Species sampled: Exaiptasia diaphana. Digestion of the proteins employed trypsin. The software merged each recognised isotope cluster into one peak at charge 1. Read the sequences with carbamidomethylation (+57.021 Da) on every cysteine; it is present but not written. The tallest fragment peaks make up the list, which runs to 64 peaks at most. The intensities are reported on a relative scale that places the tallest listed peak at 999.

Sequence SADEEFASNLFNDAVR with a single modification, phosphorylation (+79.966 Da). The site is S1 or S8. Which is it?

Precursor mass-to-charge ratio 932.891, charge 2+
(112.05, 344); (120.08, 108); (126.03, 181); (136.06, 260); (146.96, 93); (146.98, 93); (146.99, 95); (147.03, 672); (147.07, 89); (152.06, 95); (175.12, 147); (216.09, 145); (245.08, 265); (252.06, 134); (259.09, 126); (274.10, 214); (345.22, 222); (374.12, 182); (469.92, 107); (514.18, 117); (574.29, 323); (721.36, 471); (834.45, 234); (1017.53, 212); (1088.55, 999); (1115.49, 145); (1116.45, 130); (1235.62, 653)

Modification site S8, peptide SADEEFAS(ph)NLFNDAVR. Placement on S8 fits b3 at 274.10 and y9 at 1115.49; placement on S1 does not.

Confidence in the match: almost certain
Labelled peaks:
ion	m/z
y10-H3PO4	1088.55
y11-H3PO4	1235.62
y6	721.36
y5	574.29
internal DE	245.08
y7	834.45
y3	345.22
b3	274.10
internal DEE	374.12
y1	175.12
y9	1115.49
internal EE	259.09
immonium F	120.08